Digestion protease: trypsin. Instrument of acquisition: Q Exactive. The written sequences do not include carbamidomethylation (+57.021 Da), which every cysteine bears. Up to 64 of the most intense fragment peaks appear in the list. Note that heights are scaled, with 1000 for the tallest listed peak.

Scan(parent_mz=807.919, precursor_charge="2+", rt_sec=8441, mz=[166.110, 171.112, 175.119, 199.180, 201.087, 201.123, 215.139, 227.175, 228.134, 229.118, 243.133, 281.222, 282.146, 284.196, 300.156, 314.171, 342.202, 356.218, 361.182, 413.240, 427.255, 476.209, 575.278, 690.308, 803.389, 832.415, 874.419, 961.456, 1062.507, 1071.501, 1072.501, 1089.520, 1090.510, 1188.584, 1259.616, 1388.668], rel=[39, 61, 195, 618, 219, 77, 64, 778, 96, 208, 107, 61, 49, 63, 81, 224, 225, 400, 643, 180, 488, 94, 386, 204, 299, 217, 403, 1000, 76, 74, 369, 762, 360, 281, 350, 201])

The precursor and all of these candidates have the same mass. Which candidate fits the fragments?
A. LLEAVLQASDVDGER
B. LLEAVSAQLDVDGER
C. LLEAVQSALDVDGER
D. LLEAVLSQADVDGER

Candidate C: LLEAVQSALDVDGER.

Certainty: 99%
Ion assignments: y9 = 961.456, b2 = 227.175, y10 = 1089.520, y3 = 361.182, a2 = 199.180, b4 = 427.255, y8 = 874.419, b3 = 356.218, y5 = 575.278, y12 = 1259.616, y7 = 803.389, y11 = 1188.584, internal-LEA = 314.171, internal-EA = 201.087, internal-LD = 229.118, y6 = 690.308, y13 = 1388.668, y1 = 175.119, internal-LEAV = 413.240, internal-LE = 243.133, internal-VQ = 228.134, y4 = 476.209, internal-EAV = 300.156, internal-LD-CO = 201.123, y10-H2O = 1071.501, internal-LE-CO = 215.139, internal-AV = 171.112, internal-EAV-H2O = 282.146